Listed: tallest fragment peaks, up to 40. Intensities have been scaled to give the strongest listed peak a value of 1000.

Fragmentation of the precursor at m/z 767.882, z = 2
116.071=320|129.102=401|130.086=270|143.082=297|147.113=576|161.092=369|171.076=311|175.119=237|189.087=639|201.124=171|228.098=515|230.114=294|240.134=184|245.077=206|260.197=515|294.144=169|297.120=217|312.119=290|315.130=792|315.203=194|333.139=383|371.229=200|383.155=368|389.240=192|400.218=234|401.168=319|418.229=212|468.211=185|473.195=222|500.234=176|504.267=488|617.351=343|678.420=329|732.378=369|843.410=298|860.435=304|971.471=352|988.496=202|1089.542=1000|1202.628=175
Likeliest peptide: STGSITQQDIDELK - 0.99
Mods: none
Matched intensity: 70%
Backbone bonds with an ion: 11 of 13
Stretches of unproven order: S1-T2, G3-S4
What each peak is: [(129.102, "y(1)-H2O"), (130.086, "y(1)-NH3"), (147.113, "y(1)"), (161.092, "a(2)"), (171.076, "b(2)-H2O"), (189.087, "b(2)"), (201.124, "internal SI"), (228.098, "b(3)-H2O"), (230.114, "internal TQ"), (245.077, "internal DE"), (260.197, "y(2)"), (315.130, "b(4)-H2O"), (333.139, "b(4)"), (371.229, "y(3)-H2O"), (389.240, "y(3)"), (504.267, "y(4)"), (617.351, "y(5)"), (732.378, "y(6)"), (843.410, "y(7)-NH3"), (860.435, "y(7)"), (971.471, "y(8)-NH3"), (988.496, "y(8)"), (1089.542, "y(9)"), (1202.628, "y(10)")]

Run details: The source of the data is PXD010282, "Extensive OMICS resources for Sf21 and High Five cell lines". Species in the dataset: Spodoptera frugiperda and Trichoplusia ni. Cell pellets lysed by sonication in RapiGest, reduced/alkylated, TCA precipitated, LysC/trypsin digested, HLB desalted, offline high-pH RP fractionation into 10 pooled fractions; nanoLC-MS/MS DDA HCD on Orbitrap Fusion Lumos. The sample: strain: Sf21; material: cells; extract: tryptic peptides, high pH reversed-phase prefractionated; method: MaxQuant Andromeda peak list, HCD FTMS. The sample was digested using trypsin. The peak lists were processed by MaxQuant, which moves fragments of known charge to their 1+ m/z.